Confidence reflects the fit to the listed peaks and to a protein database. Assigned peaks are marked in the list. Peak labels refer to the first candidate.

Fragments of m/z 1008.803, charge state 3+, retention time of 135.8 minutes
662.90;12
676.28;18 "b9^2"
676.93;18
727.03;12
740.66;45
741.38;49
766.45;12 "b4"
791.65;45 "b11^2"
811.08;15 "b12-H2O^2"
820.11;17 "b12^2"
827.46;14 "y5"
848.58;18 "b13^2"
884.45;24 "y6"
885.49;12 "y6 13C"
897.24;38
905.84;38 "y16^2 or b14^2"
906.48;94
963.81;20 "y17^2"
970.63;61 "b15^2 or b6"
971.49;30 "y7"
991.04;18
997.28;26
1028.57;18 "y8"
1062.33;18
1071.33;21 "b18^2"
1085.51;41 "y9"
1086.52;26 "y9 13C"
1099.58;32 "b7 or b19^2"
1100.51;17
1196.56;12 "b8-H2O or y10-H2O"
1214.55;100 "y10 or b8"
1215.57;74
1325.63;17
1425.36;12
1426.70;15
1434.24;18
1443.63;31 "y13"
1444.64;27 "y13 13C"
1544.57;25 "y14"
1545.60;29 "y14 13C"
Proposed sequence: [TMT6plex]-LEFFGFEDHETGGDEGGSGSSNYK[TMT6plex] [very strong, 99%]
Modified residues: a TMT 6/10/11-plex tag on the N-terminus and a TMT 6/10/11-plex tag on K24; Theoretical neutral mass: 3023.3827 Da; Share of listed intensity explained: 59%; Backbone bonds with an ion: 12 of 23; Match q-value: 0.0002; Source protein: Wings apart-like protein homolog (WAPL, Q7Z5K2); Location: 426-449; Neutral mass: 3023.387 Da; Order taken from the database: L1-F4, G5-E7, D8-H9, D14-E15, S20-K24

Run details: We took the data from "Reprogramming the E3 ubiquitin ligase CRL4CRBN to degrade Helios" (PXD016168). Species sampled: Homo sapiens. Experimental condition: run type: fraction series; strain: Jurkat; material: cells; health: T-cell acute lymphoblastic leukemia cell line; time: 4 hours; tmt channels: vehicle (DMSO) x3, ALV1 1 µM, ALV2 1 µM; fraction: 4. Protease: trypsin. These are CID spectra acquired on Orbitrap Fusion Lumos. Low-resolution MS/MS; allow 0.5 m/z on fragment masses.